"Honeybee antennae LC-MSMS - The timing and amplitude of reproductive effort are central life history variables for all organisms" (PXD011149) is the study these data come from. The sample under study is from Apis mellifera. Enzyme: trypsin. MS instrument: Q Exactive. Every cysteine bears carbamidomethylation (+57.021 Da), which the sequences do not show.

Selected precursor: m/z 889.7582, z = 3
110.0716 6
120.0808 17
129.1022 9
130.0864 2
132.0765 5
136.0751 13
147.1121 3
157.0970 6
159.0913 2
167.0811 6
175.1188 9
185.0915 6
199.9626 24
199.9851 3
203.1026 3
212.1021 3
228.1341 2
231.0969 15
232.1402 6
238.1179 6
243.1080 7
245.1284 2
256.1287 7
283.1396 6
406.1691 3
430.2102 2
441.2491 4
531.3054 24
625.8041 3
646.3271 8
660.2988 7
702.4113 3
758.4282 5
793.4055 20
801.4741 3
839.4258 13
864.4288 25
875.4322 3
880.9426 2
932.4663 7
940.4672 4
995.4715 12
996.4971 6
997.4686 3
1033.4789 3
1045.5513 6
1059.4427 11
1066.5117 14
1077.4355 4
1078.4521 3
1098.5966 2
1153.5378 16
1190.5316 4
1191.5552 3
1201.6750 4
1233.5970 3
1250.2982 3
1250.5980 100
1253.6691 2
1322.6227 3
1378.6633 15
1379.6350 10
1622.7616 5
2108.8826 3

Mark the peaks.
y1 at 175.1188, y2 at 232.1402, y4 at 531.3054, y5 at 646.3271, y6 at 793.4055, y7 at 864.4288, y8 at 995.4715, y9 at 1066.5117, y10 at 1153.5378, y11 at 1250.5980, y11^2 at 625.8041, y13 at 1378.6633, y18^2 at 932.4663, b2 at 231.0969, b6 at 660.2988, b11 at 1077.4355, b12 at 1190.5316, b11-18 at 1059.4427, a2 at 203.1026, internal VG-28 at 129.1022, internal VG at 157.0970, internal PS-18 at 167.0811, internal PS at 185.0915, internal PN at 212.1021, internal VGA at 228.1341, internal APS-18 at 238.1179, internal FP at 245.1284, internal APS at 256.1287, internal PNA at 283.1396, internal FPNA at 430.2102, Imm-F at 120.0808, Imm-W at 159.0913

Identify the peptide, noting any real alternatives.
TEFPNASGESGIVGAPSAMAFDWLGR
Confidence: 0.99